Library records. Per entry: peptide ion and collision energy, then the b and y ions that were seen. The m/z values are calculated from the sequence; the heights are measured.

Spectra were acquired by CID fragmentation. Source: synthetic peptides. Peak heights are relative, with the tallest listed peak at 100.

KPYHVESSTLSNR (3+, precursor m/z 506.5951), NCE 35
- 175.119|2 y1
- 245.143|2 y4^2
- 289.162|4 y2
- 295.666|2 y5^2
- 313.176|4 b5^2
- 376.194|46 y3
- 377.698|36 b6^2
- 421.214|14 b7^2
- 447.220|8 y8^2
- 464.730|12 b8^2
- 489.278|100 y4
- 515.254|8 b9^2
- 526.277|14 b4
- 565.283|4 y10^2
- 571.796|26 b10^2
- 590.326|16 y5
- 615.312|6 b11^2
- 625.346|8 b5
- 646.815|8 y11^2
- 672.333|2 b12^2
- 677.358|14 y6
- 695.341|46 y12^2
- 754.388|6 b6
- 764.390|30 y7
- 841.420|4 b7
- 893.432|8 y8

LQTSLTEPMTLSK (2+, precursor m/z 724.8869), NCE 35
- 234.145|8 y2
- 242.150|18 b2
- 343.198|8 b3
- 347.229|10 y3
- 430.230|8 b4
- 448.277|12 y4
- 453.734|2 y8^2
- 543.314|27 b5
- 579.317|6 y5
- 604.316|6 y11^2
- 644.361|10 b6
- 668.345|47 y12^2
- 676.370|67 y6
- 773.404|18 b7
- 805.412|45 y7
- 870.457|4 b8
- 906.460|100 y8
- 1001.497|65 b9
- 1019.544|27 y9
- 1102.545|8 b10
- 1106.576|31 y10
- 1207.624|90 y11
- 1215.629|12 b11
- 1302.661|27 b12

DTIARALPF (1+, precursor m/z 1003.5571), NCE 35
- 330.166|1 b3
- 401.203|3 b4
- 557.304|11 b5
- 603.361|2 y5
- 628.341|7 b6
- 674.398|2 y6
- 741.425|21 b7
- 787.482|2 y7
- 838.478|3 b8
- 888.530|100 y8

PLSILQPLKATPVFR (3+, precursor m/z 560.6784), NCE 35
- 211.144|3 b2
- 298.176|1 b3
- 514.816|3 y9^2
- 518.309|5 y4
- 578.846|2 y10^2
- 581.863|1 b11^2
- 619.356|2 y5
- 635.388|9 y11^2
- 652.403|2 b6
- 690.393|4 y6
- 691.930|5 y12^2
- 735.446|100 y13^2
- 791.988|14 y14^2
- 818.488|2 y7
- 1028.625|2 y9

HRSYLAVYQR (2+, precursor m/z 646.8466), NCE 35
- 294.167|18 b2
- 303.178|3 y2
- 329.177|2 b5^2
- 364.696|5 b6^2
- 381.199|2 b3
- 414.230|10 b7^2
- 466.241|10 y3
- 495.761|8 b8^2
- 544.263|4 b4
- 559.791|8 b9^2
- 565.309|7 y4
- 578.317|24 y9^2
- 636.346|14 y5
- 657.347|7 b5
- 728.384|17 b6
- 749.430|11 y6
- 827.452|44 b7
- 912.494|22 y7
- 990.516|21 b8
- 999.526|100 y8
- 1118.574|27 b9

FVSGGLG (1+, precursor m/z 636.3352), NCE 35
- 189.123|1 y2
- 246.145|1 y3
- 247.144|2 b2
- 303.166|4 y4
- 334.176|3 b3
- 390.198|28 y5
- 391.198|3 b4
- 448.219|13 b5
- 489.267|3 y6
- 561.303|100 b6

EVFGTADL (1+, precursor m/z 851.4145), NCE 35
- 318.166|2 y3
- 419.214|4 y4
- 433.208|4 b4
- 476.235|14 y5
- 534.256|14 b5
- 605.293|47 b6
- 623.304|100 y6
- 720.320|52 b7

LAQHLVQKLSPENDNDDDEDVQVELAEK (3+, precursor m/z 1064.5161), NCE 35
- 313.187|1 b3
- 344.697|2 y6^2
- 347.193|8 y3
- 450.246|4 b4
- 458.261|5 y8^2
- 460.277|8 y4
- 559.838|5 b10^2
- 563.330|14 b5
- 580.296|5 y10^2
- 589.319|10 y5
- 608.364|3 b11^2
- 637.809|3 y11^2
- 662.398|14 b6
- 672.885|4 b12^2
- 688.388|13 y6
- 695.323|5 y12^2
- 729.907|6 b13^2
- 752.836|1 y13^2
- 787.420|16 b14^2
- 790.457|16 b7
- 809.858|7 y14^2
- 816.446|21 y7
- 844.442|9 b15^2
- 867.371|3 y15^2
- 901.955|20 b16^2
- 915.515|33 y8
- 918.552|30 b8
- 924.393|10 y16^2
- 959.469|22 b17^2
- 988.914|13 y17^2
- 1016.982|23 b18^2
- 1030.542|18 y9
- 1031.636|27 b9
- 1037.440|100 y18^2
- 1080.956|17 y19^2
- 1118.668|40 b10
- 1137.498|7 y20^2
- 1139.017|32 b20^2
- 1159.584|19 y10
- 1188.551|21 b21^2
- 1201.546|15 y21^2
- 1252.580|17 b22^2
- 1265.575|11 y22^2
- 1274.611|23 y11
- 1302.115|13 b23^2
- 1315.109|29 y23^2
- 1344.763|5 b12
- 1366.636|25 b24^2
- 1371.651|20 y24^2
- 1389.638|20 y12
- 1423.178|14 b25^2
- 1440.181|11 y25^2
- 1458.806|11 b13
- 1504.665|10 y13
- 1523.218|17 b27^2
- 1539.729|4 y27^2
- 1573.833|3 b14
- 1618.708|13 y14
- 1733.735|6 y15
- 1847.778|5 y16